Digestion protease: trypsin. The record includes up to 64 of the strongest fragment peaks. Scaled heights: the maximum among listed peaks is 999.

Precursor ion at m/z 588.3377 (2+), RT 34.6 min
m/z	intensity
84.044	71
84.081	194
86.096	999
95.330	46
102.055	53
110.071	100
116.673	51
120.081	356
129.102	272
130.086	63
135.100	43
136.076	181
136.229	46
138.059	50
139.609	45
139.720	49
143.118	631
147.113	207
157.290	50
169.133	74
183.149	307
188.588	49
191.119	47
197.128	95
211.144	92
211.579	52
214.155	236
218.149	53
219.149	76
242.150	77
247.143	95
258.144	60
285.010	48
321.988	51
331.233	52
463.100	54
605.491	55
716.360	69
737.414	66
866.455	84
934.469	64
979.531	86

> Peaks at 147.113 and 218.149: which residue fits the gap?
The gap amounts to 71.036; the matching residue is alanine (A) at residue mass 71.037.

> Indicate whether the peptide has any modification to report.
The answer is no.

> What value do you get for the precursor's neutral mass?
Multiplying (m/z − 1.00728) by 2 gives a neutral mass of 1174.661 Da.

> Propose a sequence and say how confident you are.
VPLETSAFIAK, confident, 99%

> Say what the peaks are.
84.044 = imm. E-H2O, 84.081 = imm. K-NH3, 86.096 = imm. L/I, 102.055 = imm. E, 120.081 = imm. F, 129.102 = y1-H2O, 130.086 = y1-NH3, 147.113 = y1, 169.133 = a2, 197.128 = b2, 218.149 = y2, 331.233 = y3, 737.414 = y7, 866.455 = y8, 979.531 = y9

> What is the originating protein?
DNA polymerase I (polA, P56105, Helicobacter pylori), residues 874 to 884.

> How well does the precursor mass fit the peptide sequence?
From the calculated m/z, 588.3372, an error of +0.9 ppm follows.

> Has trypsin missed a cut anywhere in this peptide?
The peptide contains none.

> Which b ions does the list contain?
b2.